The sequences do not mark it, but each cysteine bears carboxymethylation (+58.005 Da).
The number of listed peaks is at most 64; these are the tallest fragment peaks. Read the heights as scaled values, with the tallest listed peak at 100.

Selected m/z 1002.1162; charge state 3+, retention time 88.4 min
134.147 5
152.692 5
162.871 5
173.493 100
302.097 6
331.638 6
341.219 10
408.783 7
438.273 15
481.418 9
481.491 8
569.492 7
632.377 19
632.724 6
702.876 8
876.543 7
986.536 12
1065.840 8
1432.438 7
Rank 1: ADDFPVRDDPSDVTDEDEGPAEPPPPPK (tentative, 60%); alternatively none of these (tentative, 40%)
Fragment assignments: 302.097 [b3], 341.219 [y3], 438.273 [y4], 632.377 [y6], 986.536 [y10]

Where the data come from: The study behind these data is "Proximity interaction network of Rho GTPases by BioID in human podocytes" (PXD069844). The biological source of the sample is Homo sapiens. The sample: material: immortalized podocytes, streptavidin pulldown; treatment: BioID bait Rac1; genotype: nucleotide-free mutant. Protein cleavage by trypsin. Instrument = Orbitrap Fusion.